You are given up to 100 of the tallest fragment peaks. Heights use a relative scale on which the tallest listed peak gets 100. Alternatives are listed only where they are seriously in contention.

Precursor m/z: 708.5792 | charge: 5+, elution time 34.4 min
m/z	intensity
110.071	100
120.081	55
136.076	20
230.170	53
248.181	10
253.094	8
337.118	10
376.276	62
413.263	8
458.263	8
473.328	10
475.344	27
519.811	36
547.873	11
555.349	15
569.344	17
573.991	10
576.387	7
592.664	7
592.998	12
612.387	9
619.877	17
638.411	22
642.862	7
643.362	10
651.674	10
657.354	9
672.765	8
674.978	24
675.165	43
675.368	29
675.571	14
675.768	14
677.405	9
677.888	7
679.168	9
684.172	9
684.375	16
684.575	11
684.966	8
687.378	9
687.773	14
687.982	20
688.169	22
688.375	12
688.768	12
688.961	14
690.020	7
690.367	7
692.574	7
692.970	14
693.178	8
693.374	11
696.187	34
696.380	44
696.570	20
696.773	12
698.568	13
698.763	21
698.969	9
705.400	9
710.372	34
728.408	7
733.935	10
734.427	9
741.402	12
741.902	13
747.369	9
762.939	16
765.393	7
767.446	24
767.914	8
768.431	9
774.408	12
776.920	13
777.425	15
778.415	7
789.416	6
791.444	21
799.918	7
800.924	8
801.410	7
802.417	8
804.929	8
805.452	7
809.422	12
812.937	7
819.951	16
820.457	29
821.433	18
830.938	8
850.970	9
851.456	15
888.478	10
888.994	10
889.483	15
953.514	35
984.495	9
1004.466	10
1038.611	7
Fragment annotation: 376.276 is y1 +K(+229.16), 547.873 is y5^2, 612.387 is y6^2 +E, 733.935 is y8^2 +NE, 791.444 is y9^2 +D, 888.478 is y10^2 +H(+57.02), 592.664 is y10^3, 801.410 is y15^3, 1038.611 is b7, 519.811 is b7^2, 569.344 is b8^2 +V, 642.862 is b9^2 +M(+15.99), 953.514 is y11-NH3^2, 799.918 is b12-H2O^2, 110.071 is immonium H, 120.081 is immonium F, 230.170 is intact tag, 592.998 is y10^3 isotope, 643.362 is b9^2 isotope
Peptide matches:
- (+229.16)-LVRPEVDVM(+15.99)C(+57.02)TAFH(+57.02)DNEETFLK(+229.16)K(+229.16), probability 30%
- (+229.16)-LVRPEVDVM(+15.99)C(+57.02)TAFHD(+57.02)NEETFLK(+229.16)K(+229.16), probability 5%
Positional isomers that this scan does not fully resolve.

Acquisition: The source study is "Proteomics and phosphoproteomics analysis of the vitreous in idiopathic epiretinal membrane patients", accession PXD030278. Sample from Homo sapiens. Sample conditions: material: vitreous humor. The proteins underwent trypsin digestion. The fragmentation method was HCD, and the measurements were made on Orbitrap Exploris 480.